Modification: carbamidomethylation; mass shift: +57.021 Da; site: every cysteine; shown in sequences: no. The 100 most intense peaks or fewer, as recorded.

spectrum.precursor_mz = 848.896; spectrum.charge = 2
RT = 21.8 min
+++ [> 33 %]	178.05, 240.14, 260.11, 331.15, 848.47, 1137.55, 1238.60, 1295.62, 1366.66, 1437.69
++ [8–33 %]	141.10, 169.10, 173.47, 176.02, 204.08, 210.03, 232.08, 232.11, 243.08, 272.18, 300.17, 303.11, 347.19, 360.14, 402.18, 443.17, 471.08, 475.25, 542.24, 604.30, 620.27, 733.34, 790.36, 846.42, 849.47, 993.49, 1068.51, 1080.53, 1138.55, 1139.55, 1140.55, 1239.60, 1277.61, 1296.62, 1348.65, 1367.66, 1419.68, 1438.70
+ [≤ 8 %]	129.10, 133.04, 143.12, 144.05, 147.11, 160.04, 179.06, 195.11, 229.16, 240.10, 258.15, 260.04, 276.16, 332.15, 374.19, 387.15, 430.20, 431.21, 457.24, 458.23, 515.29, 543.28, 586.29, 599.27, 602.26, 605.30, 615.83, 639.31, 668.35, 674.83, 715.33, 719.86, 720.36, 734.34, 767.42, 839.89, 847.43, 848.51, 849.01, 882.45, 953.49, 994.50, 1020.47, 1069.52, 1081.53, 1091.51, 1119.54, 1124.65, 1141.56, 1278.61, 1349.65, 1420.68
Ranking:
- VCAAGTGSFLEEQAEK (0.99)
Modifications: only the fixed ones | Molecular formula: C71H113N19O27S | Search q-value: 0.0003
Peaks accounted for:
ion	m/z
y1-H2O	129.10
immonium C(cam)	133.04
y1	147.11
CA-CO internal	204.08
CA internal	232.08
a2	232.11
y2-H2O	258.15
b2	260.11
y2	276.16
CAA internal	303.11
b3	331.15
b3 isotope	332.15
y3	347.19
CAAG internal	360.14
a4	374.19
EEQ internal	387.15
b4	402.18
y4-H2O	457.24
y4-NH3	458.23
y4	475.25
b6-H2O	542.24
y5-H2O	586.29
b7-H2O	599.27
y5	604.30
y5 isotope	605.30
y12-H2O^2	639.31
y13-H2O^2	674.83
y6-H2O	715.33
y6	733.34
y6 isotope	734.34
y15-H2O^2	790.36
parent-H2O^2	839.89
y7	846.42
y7 isotope	847.43
y8	993.49
y8 isotope	994.50
y9	1080.53
y9 isotope	1081.53
y10-H2O	1119.54
y10	1137.55
y10 isotope	1138.55
y10 2nd isotope	1139.55
y10 3rd isotope	1140.55
y11	1238.60
y11 isotope	1239.60
y12-H2O	1277.61
y12-H2O isotope	1278.61
y12	1295.62
y12 isotope	1296.62
y13-H2O	1348.65
y13-H2O isotope	1349.65
y13	1366.66
y13 isotope	1367.66
y14-H2O	1419.68
y14-H2O isotope	1420.68
y14	1437.69
y14 isotope	1438.70

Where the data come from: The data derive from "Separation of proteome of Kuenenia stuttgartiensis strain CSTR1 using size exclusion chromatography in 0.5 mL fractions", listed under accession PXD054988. Taxon: Candidatus Kuenenia stuttgartensis. French press lysis, SEC (Superdex 200, 100 mM ammonium bicarbonate), GAPDH internal standard, DTT/IAA, trypsin digestion, C18 desalting, nano-LC-MS/MS on Orbitrap Fusion, 60 min gradient. Experimental condition: run type: fraction series; strain: CSTR1; material: cell extract; extract: size exclusion fraction F3 (0.5 mL); fraction: F3. Digestion: trypsin. Instrument: Orbitrap Fusion (fragmentation by HCD).